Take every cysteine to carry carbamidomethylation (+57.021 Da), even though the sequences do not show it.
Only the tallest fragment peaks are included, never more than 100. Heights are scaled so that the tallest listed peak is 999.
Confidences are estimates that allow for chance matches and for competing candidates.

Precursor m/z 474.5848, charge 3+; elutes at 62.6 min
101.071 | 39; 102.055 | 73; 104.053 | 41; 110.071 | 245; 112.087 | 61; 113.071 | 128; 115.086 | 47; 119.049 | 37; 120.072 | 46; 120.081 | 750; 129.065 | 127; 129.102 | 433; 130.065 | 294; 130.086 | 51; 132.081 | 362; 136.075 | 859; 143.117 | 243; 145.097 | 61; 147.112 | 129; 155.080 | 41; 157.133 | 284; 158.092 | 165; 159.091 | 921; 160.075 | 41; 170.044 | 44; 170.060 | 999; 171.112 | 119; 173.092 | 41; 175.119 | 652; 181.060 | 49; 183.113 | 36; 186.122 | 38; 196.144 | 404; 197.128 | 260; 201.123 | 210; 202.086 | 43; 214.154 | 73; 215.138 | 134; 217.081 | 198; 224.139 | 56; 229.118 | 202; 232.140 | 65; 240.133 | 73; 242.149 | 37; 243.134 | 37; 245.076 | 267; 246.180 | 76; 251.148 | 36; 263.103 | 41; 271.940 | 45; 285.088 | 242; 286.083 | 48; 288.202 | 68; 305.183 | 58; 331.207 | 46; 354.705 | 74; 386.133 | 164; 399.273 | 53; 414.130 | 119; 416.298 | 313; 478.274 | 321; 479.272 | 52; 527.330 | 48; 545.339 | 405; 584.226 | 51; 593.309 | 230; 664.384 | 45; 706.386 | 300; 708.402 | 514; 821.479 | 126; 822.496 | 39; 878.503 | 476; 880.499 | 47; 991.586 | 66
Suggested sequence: WDEIGLYEKLR
Match confidence: 99%
Modified residues: none
Formula: C66H100N16O19
Theoretical neutral mass: 1420.7351 Da
Mass error: -1.8 ppm
Explained intensity: 36%
Bond coverage: 8 of 10
Stretches of unproven order: W1-E3
Peak annotations:
102.055 → imm(E)
112.087 → imm(R-NH3)
136.075 → imm(Y)
158.092 → y1-NH3
159.091 → imm(W)
175.119 → y1
288.202 → y2
354.705 → y5^2+
399.273 → y3-NH3
416.298 → y3
527.330 → y4-H2O
545.339 → y4
708.402 → y5
821.479 → y6
878.503 → y7
991.586 → y8

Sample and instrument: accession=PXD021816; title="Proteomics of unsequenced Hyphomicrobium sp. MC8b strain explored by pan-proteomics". The sample was taken from Hyphomicrobium sp. MC8b. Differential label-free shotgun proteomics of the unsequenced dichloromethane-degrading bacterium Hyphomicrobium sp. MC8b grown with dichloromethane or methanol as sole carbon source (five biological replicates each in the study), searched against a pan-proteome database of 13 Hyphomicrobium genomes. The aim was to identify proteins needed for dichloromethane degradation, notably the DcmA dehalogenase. Recorded for this sample: strain: MC8b; material: cells; medium: mineral minimal medium; time: exponential phase; genome: PRJEB40967. Peptides were produced with trypsin as the protease. Analysis was carried out on Q Exactive HF.